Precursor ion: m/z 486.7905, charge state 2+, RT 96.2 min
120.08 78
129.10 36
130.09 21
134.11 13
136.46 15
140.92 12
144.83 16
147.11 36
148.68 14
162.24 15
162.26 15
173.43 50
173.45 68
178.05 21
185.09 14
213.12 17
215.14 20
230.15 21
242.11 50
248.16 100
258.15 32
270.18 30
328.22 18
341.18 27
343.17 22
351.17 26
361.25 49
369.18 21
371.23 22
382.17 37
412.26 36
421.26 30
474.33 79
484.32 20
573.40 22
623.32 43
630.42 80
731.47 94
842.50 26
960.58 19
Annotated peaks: {"y1 +K": 147.11, "y2 +T": 248.16, "y3 +L": 361.25, "y4 +L": 474.33, "y5 +V": 573.40, "y6 +G": 630.42, "y7 +T": 731.47, "b2 +[Acetyl]-AQ": 242.11, "b3 +T": 343.17, "y1-H2O": 129.10, "y1-NH3": 130.09, "y2-H2O": 230.15, "y8-NH3": 842.50, "y8-H2O²⁺": 421.26, "b4-H2O": 382.17, "internal TGV": 258.15, "internal GVL": 270.18, "internal LLT": 328.22, "internal TGVL": 371.23}
Shortlist:
  [Acetyl]-AQTGVLLTK | 0.99
Modified residues: acetylation on the N-terminus; Matched intensity: 59%; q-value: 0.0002; Protein: Tektin-4 (Tekt4, Q149S1); Position in protein: 2-10; Organism: Mus musculus; Neutral mass: 971.566 Da

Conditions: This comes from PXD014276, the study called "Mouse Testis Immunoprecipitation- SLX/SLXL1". Species sampled: Mus musculus. Enzyme used for proteolysis: trypsin. The method of fragmentation was HCD.